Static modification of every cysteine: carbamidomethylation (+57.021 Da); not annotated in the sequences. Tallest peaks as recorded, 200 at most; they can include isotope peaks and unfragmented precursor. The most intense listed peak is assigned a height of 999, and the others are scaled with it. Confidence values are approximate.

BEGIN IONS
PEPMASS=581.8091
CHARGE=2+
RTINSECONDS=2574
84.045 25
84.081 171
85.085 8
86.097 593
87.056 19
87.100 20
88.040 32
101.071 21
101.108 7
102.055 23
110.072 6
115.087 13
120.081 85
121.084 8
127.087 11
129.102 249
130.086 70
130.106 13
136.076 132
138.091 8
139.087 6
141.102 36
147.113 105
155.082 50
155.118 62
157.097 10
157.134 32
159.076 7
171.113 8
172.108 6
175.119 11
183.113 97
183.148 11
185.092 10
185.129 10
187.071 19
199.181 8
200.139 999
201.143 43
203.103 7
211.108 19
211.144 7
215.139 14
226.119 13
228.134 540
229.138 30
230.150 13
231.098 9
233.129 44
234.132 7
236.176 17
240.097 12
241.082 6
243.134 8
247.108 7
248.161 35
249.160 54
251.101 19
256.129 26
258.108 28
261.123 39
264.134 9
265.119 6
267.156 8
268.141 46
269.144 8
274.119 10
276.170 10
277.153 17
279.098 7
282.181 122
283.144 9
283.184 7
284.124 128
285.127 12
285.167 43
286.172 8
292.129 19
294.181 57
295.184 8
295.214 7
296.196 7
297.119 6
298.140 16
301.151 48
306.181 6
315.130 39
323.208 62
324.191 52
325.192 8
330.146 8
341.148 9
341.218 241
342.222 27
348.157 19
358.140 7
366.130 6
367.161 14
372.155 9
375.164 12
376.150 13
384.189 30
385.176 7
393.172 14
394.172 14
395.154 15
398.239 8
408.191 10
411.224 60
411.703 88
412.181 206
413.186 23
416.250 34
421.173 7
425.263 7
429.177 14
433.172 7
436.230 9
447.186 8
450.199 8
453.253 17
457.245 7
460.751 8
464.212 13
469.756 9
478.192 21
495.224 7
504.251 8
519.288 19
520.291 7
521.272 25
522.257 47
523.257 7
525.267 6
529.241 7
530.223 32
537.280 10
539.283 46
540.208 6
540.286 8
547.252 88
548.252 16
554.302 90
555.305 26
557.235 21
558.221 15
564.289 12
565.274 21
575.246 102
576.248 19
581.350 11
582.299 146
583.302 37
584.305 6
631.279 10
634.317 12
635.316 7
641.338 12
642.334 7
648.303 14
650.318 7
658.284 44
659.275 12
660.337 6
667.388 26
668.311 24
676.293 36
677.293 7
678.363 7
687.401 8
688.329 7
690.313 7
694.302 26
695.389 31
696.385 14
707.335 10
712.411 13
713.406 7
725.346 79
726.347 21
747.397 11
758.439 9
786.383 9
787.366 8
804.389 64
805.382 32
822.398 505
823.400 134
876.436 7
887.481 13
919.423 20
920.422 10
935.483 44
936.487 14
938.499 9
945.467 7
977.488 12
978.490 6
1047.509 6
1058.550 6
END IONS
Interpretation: NLIPGEQYTK
Confidence in the match: 0.99
Calculated monoisotopic mass: 1161.6030 Da
Intensity explained: 68%
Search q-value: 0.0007
Precursor neutral mass: 1161.604 Da
Residues the ladder does not order: N1-L2, G5-E6
Annotated peaks: y1 +K = 147.113, y2 +T = 248.161, y3 +Y = 411.224, y4 +Q = 539.283, y6 +GE = 725.346, y7 +P = 822.398, y7++ = 411.703, y8 +I = 935.483, b2 +NL = 228.134, b3 +I = 341.218, y1-H2O = 129.102, y1-NH3 = 130.086, y2-H2O = 230.150, y4-H2O = 521.272, y4-NH3 = 522.257, y5-H2O = 650.318, y6-H2O = 707.335, y7-H2O = 804.389, b2-NH3 = 211.108, b3-H2O = 323.208, b3-NH3 = 324.191, a1 = 87.056, a2 = 200.139, int(PG-CO) = 127.087, int(PG) = 155.082, int(GE-CO) = 159.076, int(IP-CO) = 183.148, int(GE) = 187.071, int(IP) = 211.144, int(EQ-H2O) = 240.097, int(YT-H2O) = 247.108, int(EQ) = 258.108, int(QY-CO) = 264.134, int(YT) = 265.119, int(PGE) = 284.124, int(QY) = 292.129, int(GEQ-H2O) = 297.119, int(GEQ) = 315.130, int(PGEQ) = 412.181, int(EQY) = 421.173, int(GEQY) = 478.192, int(PGEQY) = 575.246, int(PGEQYT) = 676.293, Imm-E-H2O = 84.045, Imm-K-NH3 = 84.081, Imm-L/I = 86.097, Imm-Q = 101.071, Imm-K = 101.108, Imm-E = 102.055, Imm-Y = 136.076, Imm-K-NH3 M+1 = 85.085, Imm-L/I M+1 = 87.100, y1-H2O M+1 = 130.106, a2 M+1 = 201.143, b2 M+1 = 229.138, int(PGE) M+1 = 285.127, b3-NH3 M+1 = 325.192, b3 M+1 = 342.222, int(PGEQ) M+1 = 413.186, y4-NH3 M+1 = 523.257, y4 M+1 = 540.286, int(PGEQY) M+1 = 576.248, int(PGEQYT) M+1 = 677.293, y6 M+1 = 726.347, y7 M+1 = 823.400, y8 M+1 = 936.487

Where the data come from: Proteolytic enzyme: trypsin. For these measurements the instrument was Q Exactive and fragmentation was done by HCD.